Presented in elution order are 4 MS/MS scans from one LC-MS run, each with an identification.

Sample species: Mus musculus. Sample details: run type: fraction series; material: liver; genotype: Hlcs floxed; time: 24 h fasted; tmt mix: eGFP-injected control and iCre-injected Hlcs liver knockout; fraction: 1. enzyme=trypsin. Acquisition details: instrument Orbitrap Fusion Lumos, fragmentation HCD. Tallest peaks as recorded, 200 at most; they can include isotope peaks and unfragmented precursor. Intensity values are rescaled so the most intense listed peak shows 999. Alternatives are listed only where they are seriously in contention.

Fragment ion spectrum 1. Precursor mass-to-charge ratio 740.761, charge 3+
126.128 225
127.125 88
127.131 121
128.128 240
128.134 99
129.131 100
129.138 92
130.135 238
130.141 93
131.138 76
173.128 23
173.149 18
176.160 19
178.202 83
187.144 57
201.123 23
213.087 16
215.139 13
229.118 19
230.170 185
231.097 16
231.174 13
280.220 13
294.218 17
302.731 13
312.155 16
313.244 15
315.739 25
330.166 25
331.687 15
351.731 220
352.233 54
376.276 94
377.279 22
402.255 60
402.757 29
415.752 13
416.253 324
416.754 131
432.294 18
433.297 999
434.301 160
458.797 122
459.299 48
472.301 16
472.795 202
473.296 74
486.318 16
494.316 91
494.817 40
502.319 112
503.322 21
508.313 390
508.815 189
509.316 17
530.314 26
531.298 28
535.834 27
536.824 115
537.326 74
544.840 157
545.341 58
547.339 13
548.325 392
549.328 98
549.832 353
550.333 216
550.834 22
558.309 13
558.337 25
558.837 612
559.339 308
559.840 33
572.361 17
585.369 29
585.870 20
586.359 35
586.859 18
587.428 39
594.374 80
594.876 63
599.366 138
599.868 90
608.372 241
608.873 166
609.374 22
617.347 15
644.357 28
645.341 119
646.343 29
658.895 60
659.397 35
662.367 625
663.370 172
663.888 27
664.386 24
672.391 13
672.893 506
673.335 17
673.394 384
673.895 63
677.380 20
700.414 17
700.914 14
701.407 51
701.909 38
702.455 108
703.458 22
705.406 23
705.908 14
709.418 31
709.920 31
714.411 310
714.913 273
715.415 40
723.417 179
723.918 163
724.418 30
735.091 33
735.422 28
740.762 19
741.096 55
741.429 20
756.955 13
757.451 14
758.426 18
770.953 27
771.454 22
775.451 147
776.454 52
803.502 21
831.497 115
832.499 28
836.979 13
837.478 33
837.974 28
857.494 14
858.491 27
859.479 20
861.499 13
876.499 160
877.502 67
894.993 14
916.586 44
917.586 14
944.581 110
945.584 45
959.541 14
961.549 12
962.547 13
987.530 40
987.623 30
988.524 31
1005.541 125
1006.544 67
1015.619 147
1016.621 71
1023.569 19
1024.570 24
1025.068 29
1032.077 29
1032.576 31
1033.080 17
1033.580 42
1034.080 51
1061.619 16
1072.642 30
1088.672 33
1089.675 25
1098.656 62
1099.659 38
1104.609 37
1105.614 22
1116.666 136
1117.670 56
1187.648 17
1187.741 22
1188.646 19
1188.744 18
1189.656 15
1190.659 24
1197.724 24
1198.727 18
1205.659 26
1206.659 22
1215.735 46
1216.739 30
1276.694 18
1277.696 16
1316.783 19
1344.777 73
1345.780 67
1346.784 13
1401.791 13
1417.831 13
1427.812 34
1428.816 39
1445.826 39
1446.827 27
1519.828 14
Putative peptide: (+229.16)-K(+229.16)DEIATVETINNGK(+229.16) picked at isotope +1
Certainty: 90%
Peak assignments: y1 = 376.276; y2 = 433.297; y3 = 547.339; b1 = 587.428; b1^2+ = 294.218; b2 = 702.455; b2^2+ = 351.731; b3 = 831.497; b3^2+ = 416.253; b4 = 944.581; b4^2+ = 472.795; b5 = 1015.619; b5^2+ = 508.313; b6 = 1116.666; b6^2+ = 558.837; b7 = 1215.735; b7^2+ = 608.372; b8 = 1344.777; b8^2+ = 672.893; b9 = 1445.826; b9^2+ = 723.417; b11^2+ = 836.979; y3-17 = 530.314; y4-17 = 644.357; y6-17 = 858.491; y7-17 = 987.530; y9-17 = 1187.648; b6-18 = 1098.656; b6-18^2+ = 549.832; b7-18 = 1197.724; b7-18^2+ = 599.366; b8-18^2+ = 663.888; b9-18 = 1427.812; b9-18^2+ = 714.411; b10-18^2+ = 770.953; a3 = 803.502; a4 = 916.586; a5 = 987.623; a6 = 1088.672; a7 = 1187.741; a8 = 1316.783; a9 = 1417.831; int(TV-28) = 173.128; int(TI-28) = 187.144; int(TV) = 201.123; int(ET-18) = 213.087; int(TI) = 215.139; int(VE) = 229.118; int(ET) = 231.097; int(TVE-18) = 312.155; int(TVE) = 330.166; whole tag = 230.170; reporter ion = 126.128; reporter ion = 127.125; reporter ion = 127.131; reporter ion = 128.128; reporter ion = 128.134; reporter ion = 129.131; reporter ion = 129.138; reporter ion = 130.135; reporter ion = 130.141; reporter ion = 131.138; whole tag isotope = 231.174; b2^2+ isotope = 352.233; y1 isotope = 377.279; b3^2+ isotope = 416.754; y2 isotope = 434.301; b4^2+ isotope = 473.296; b5^2+ isotope = 508.815; b5^2+ 2nd isotope = 509.316; b6-18^2+ isotope = 550.333; b6-18^2+ 2nd isotope = 550.834; b6^2+ isotope = 559.339; b6^2+ 2nd isotope = 559.840; b7-18^2+ isotope = 599.868; b7^2+ isotope = 608.873; b7^2+ 2nd isotope = 609.374; b8-18^2+ isotope = 664.386; b8^2+ isotope = 673.394; b8^2+ 2nd isotope = 673.895; b2 isotope = 703.458; b9-18^2+ isotope = 714.913; b9-18^2+ 2nd isotope = 715.415; b9^2+ isotope = 723.918; b9^2+ 2nd isotope = 724.418; b10-18^2+ isotope = 771.454; b3 isotope = 832.499; b11^2+ isotope = 837.478; b11^2+ 2nd isotope = 837.974; a4 isotope = 917.586; b4 isotope = 945.584; b5 isotope = 1016.621; a6 isotope = 1089.675; b6-18 isotope = 1099.659; b6 isotope = 1117.670; y9-17 isotope = 1188.646; a7 isotope = 1188.744; y9-17 2nd isotope = 1189.656; b7-18 isotope = 1198.727; b7 isotope = 1216.739; b8 isotope = 1345.780; b8 2nd isotope = 1346.784; b9-18 isotope = 1428.816; b9 isotope = 1446.827

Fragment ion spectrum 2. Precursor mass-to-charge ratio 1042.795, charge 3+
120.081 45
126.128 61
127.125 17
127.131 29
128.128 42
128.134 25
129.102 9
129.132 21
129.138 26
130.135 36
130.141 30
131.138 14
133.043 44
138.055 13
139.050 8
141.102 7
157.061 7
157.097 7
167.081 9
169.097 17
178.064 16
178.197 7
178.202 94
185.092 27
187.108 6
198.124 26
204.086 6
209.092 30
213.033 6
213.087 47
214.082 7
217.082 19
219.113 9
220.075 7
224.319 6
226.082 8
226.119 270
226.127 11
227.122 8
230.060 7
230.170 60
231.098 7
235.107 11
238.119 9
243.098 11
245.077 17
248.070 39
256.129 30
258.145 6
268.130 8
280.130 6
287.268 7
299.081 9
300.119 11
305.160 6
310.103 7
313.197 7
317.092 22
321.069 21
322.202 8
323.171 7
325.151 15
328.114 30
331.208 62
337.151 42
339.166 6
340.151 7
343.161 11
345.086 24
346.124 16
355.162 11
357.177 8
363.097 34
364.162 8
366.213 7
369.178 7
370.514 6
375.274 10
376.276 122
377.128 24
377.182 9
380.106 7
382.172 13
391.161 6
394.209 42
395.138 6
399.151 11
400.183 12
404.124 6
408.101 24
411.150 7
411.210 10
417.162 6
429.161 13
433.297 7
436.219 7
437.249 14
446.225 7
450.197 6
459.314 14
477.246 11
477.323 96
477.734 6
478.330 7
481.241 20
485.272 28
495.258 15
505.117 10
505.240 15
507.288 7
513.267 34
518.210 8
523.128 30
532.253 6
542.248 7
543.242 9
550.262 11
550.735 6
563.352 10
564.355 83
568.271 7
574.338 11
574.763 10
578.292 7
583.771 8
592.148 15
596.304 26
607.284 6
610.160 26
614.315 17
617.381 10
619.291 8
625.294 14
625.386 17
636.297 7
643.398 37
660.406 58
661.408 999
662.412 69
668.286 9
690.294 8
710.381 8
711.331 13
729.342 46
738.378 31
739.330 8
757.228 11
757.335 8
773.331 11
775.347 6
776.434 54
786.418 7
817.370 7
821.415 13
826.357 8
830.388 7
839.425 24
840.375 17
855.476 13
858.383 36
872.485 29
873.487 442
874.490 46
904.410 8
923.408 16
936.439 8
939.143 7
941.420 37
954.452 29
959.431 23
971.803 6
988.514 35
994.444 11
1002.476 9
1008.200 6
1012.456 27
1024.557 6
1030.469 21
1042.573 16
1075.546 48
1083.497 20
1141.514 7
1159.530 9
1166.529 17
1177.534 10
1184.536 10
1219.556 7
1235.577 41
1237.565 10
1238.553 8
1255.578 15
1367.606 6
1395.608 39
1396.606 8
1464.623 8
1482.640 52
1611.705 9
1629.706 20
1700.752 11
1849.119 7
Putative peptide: (+42.01)-AEPQPASSGLTDETAFSC(+57.02)C(+57.02)SDPDPSTK(+229.16)
Certainty: 99%
Peak assignments: y1 = 376.276; y2 = 477.323; y3 = 564.355; y4 = 661.408; y4^2+ = 331.208; y5 = 776.434; y6 = 873.487; y6^2+ = 437.249; y7 = 988.514; y8 = 1075.546; y9 = 1235.577; y10 = 1395.608; y11 = 1482.640; y12 = 1629.706; y13 = 1700.752; b2 = 243.098; b3 = 340.151; b6 = 636.297; y2-18 = 459.314; y4-18 = 643.398; y4-18^2+ = 322.202; y6-18 = 855.476; y11-18 = 1464.623; y12-18 = 1611.705; b4-18 = 450.197; int(PA-28) = 141.102; int(PS-28) = 157.097; int(PS-18) = 167.081; int(PA) = 169.097; int(PS) = 185.092; int(PQ-28) = 198.124; int(DP) = 213.087; int(TD) = 217.082; int(AF) = 219.113; int(SC(+57.02)-28) = 220.075; int(PQ) = 226.119; int(SC(+57.02)-18) = 230.060; int(ET) = 231.098; int(FS) = 235.107; int(PAS-18) = 238.119; int(DE) = 245.077; int(SC(+57.02)) = 248.070; int(PAS) = 256.129; int(SGL) = 258.145; int(SDP) = 300.119; int(C(+57.02)C(+57.02)) = 321.069; int(PQP) = 323.171; int(DPD) = 328.114; int(EPQ-18) = 337.151; int(PASS) = 343.161; int(C(+57.02)SD-18) = 345.086; int(TDE) = 346.124; int(EPQ) = 355.162; int(C(+57.02)SD) = 363.097; int(FSC(+57.02)-18) = 377.128; int(PQPA) = 394.209; int(FSC(+57.02)) = 395.138; int(PASSG) = 400.183; int(SC(+57.02)C(+57.02)) = 408.101; int(DETA) = 417.162; int(PQPAS) = 481.241; int(PASSGL) = 513.267; int(C(+57.02)C(+57.02)SD) = 523.128; int(PQPASS) = 568.271; imm. F = 120.081; imm. C(cam) = 133.043; whole tag = 230.170; reporter ion = 126.128; reporter ion = 127.125; reporter ion = 127.131; reporter ion = 128.128; reporter ion = 128.134; reporter ion = 129.132; reporter ion = 129.138; reporter ion = 130.135; reporter ion = 130.141; reporter ion = 131.138; int(PQ) isotope = 227.122; y2 isotope = 478.330; y4 isotope = 662.412; y6 isotope = 874.490; y10 isotope = 1396.606

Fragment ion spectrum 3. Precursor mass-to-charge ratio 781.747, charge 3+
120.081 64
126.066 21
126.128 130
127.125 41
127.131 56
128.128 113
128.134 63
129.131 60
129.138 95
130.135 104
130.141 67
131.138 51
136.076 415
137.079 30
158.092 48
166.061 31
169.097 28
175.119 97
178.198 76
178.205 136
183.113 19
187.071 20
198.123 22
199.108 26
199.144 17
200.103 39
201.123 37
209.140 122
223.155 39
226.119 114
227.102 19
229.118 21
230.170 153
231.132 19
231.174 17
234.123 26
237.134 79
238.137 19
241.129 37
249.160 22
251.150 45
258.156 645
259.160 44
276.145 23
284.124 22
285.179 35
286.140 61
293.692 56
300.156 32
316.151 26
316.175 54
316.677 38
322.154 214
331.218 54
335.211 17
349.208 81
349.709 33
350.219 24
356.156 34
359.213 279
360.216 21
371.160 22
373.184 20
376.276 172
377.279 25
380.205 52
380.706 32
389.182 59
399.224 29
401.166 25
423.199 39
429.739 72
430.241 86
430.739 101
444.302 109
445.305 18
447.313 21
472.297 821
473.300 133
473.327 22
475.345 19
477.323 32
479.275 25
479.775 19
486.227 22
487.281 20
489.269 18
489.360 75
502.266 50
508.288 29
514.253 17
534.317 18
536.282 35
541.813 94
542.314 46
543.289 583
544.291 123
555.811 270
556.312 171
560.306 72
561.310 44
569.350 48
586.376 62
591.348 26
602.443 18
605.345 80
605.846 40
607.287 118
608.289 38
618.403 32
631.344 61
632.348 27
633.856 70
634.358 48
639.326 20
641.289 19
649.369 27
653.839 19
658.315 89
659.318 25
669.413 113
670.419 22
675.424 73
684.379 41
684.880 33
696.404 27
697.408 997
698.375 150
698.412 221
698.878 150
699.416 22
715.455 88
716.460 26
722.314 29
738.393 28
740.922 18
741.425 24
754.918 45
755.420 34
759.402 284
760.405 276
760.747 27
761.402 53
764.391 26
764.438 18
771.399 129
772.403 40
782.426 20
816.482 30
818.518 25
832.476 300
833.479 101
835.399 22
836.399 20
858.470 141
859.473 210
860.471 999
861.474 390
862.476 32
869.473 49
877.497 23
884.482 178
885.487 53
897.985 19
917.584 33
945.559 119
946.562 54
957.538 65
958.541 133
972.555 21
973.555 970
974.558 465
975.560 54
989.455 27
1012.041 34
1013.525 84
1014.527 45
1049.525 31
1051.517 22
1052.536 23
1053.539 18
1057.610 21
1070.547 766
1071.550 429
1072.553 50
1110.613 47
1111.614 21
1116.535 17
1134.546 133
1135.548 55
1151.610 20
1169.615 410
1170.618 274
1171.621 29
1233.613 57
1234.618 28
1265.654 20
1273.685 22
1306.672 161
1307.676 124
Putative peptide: (+229.16)-EIPQYLHVGEIIDGIDM(+15.99)R
Certainty: 99%
Peak assignments: y1 = 175.119; y2 = 322.154; y5 = 607.287; y6 = 722.314; y7 = 835.399; y10 = 1134.546; y11 = 1233.613; b1 = 359.213; b2 = 472.297; b3 = 569.350; b4 = 697.408; b5 = 860.471; b6 = 973.555; b7 = 1110.613; b7^2+ = 555.811; b8^2+ = 605.345; b9^2+ = 633.856; b10^2+ = 698.375; b11^2+ = 754.918; y1-17 = 158.092; y2-64 = 258.156; y3-64 = 373.184; y5-64 = 543.289; y6-64 = 658.315; y7-64 = 771.399; y8-64 = 884.482; y9-64 = 1013.525; y10-64 = 1070.547; y10-18 = 1116.535; y11-64 = 1169.615; y12-64 = 1306.672; a1 = 331.218; a2 = 444.302; a4 = 669.413; a5 = 832.476; a6 = 945.559; int(GE) = 187.071; int(PQ-28) = 198.123; int(ID-28) = 201.123; int(HV-28) = 209.140; int(LH-28) = 223.155; int(PQ) = 226.119; int(ID) = 229.118; int(HV) = 237.134; int(LH) = 251.150; int(VGE) = 286.140; int(GEI) = 300.156; int(LHV) = 350.219; int(PQY) = 389.182; int(VGEI) = 399.224; int(DGID) = 401.166; int(HVGE) = 423.199; int(IPQY) = 502.266; int(PQYLH) = 639.326; int(PQYLHV) = 738.393; imm. Y = 136.076; whole tag = 230.170; reporter ion = 126.128; reporter ion = 127.125; reporter ion = 127.131; reporter ion = 128.128; reporter ion = 128.134; reporter ion = 129.131; reporter ion = 129.138; reporter ion = 130.135; reporter ion = 130.141; reporter ion = 131.138; imm. Y isotope = 137.079; whole tag isotope = 231.174; int(HV) isotope = 238.137; y2-64 isotope = 259.160; b1 isotope = 360.216; a2 isotope = 445.305; b2 isotope = 473.300; y5-64 isotope = 544.291; b7^2+ isotope = 556.312; b8^2+ isotope = 605.846; y5 isotope = 608.289; b9^2+ isotope = 634.358; y6-64 isotope = 659.318; a4 isotope = 670.419; b4 isotope = 698.412; b10^2+ isotope = 698.878; b4 2nd isotope = 699.416; b11^2+ isotope = 755.420; y7-64 isotope = 772.403; a5 isotope = 833.479; y7 isotope = 836.399; b5 isotope = 861.474; b5 2nd isotope = 862.476; y8-64 isotope = 885.487; a6 isotope = 946.562; b6 isotope = 974.558; b6 2nd isotope = 975.560; y9-64 isotope = 1014.527; y10-64 isotope = 1071.550; y10-64 2nd isotope = 1072.553; b7 isotope = 1111.614; y10 isotope = 1135.548; y11-64 isotope = 1170.618; y11-64 2nd isotope = 1171.621; y11 isotope = 1234.618; y12-64 isotope = 1307.676

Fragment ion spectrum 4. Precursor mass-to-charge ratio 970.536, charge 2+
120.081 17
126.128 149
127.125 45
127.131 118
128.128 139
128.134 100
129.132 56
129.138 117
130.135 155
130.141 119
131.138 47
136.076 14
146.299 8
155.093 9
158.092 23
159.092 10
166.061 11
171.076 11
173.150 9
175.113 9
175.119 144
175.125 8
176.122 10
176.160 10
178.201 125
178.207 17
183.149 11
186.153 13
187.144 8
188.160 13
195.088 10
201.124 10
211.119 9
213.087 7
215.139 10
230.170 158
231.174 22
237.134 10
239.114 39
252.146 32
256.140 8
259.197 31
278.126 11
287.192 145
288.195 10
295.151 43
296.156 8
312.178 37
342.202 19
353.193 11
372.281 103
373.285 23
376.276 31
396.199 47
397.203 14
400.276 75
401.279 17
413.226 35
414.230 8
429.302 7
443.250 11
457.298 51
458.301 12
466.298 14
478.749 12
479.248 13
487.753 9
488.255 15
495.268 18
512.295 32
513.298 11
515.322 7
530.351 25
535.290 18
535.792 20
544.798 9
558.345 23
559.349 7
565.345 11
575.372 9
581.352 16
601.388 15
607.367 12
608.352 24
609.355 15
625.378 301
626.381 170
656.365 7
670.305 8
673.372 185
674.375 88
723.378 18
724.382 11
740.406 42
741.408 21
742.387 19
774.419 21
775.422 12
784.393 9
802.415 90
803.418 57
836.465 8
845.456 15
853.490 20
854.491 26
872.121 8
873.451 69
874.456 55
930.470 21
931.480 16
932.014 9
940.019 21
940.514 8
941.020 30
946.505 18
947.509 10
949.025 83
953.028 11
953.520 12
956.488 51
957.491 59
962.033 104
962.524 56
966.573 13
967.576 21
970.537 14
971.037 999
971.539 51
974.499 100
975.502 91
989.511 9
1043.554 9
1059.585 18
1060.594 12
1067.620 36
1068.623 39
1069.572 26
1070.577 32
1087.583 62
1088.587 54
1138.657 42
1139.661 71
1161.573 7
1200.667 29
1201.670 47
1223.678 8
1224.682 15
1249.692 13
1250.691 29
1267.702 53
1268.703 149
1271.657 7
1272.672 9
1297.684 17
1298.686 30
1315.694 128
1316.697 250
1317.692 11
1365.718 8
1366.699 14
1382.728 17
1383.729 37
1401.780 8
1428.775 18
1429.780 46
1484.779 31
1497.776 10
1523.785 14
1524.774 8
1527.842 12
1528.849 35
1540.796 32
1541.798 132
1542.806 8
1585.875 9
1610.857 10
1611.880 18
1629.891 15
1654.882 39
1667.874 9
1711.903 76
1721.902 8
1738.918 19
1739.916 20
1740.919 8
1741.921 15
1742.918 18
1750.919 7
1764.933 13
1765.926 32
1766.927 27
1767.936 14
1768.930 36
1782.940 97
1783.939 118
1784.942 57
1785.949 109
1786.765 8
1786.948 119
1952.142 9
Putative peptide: (+229.16)-GIGTDEATIIDIVTHR
Certainty: 99%
Peak assignments: y1 = 175.119; y2 = 312.178; y3 = 413.226; y4 = 512.295; y5 = 625.378; y6 = 740.406; y7 = 853.490; y8 = 966.573; y9 = 1067.620; y10 = 1138.657; y11 = 1267.702; y12 = 1382.728; y13^2+ = 742.387; y14 = 1540.796; b1 = 287.192; b2 = 400.276; b3 = 457.298; b4 = 558.345; b5 = 673.372; b6 = 802.415; b7 = 873.451; b8 = 974.499; b9 = 1087.583; b10 = 1200.667; b11 = 1315.694; b12 = 1428.775; b13 = 1527.842; y1-17 = 158.092; y2-17 = 295.151; y3-17 = 396.199; y4-17 = 495.268; y5-18 = 607.367; y5-17 = 608.352; y6-17 = 723.378; y7-17 = 836.465; y11-18 = 1249.692; b8-18 = 956.488; b9-18 = 1069.572; b11-18 = 1297.684; a1 = 259.197; a2 = 372.281; a3 = 429.302; a4 = 530.351; a6 = 774.419; a7 = 845.456; a8 = 946.505; a9 = 1059.585; prec^2+ = 970.537; int(TI-28) = 187.144; int(VT) = 201.124; int(TH-28) = 211.119; int(TI) = 215.139; int(TH) = 239.114; int(IID) = 342.202; int(TIID) = 443.250; whole tag = 230.170; reporter ion = 126.128; reporter ion = 127.125; reporter ion = 127.131; reporter ion = 128.128; reporter ion = 128.134; reporter ion = 129.132; reporter ion = 129.138; reporter ion = 130.135; reporter ion = 130.141; reporter ion = 131.138; y1 isotope = 176.122; whole tag isotope = 231.174; b1 isotope = 288.195; y2-17 isotope = 296.156; a2 isotope = 373.285; y3-17 isotope = 397.203; b2 isotope = 401.279; y3 isotope = 414.230; b3 isotope = 458.301; y4 isotope = 513.298; b4 isotope = 559.349; y5-17 isotope = 609.355; y5 isotope = 626.381; b5 isotope = 674.375; y6-17 isotope = 724.382; y6 isotope = 741.408; a6 isotope = 775.422; b6 isotope = 803.418; b7 isotope = 874.456; a8 isotope = 947.509; b8-18 isotope = 957.491; b8 isotope = 975.502; a9 isotope = 1060.594; y9 isotope = 1068.623; b9-18 isotope = 1070.577; b9 isotope = 1088.587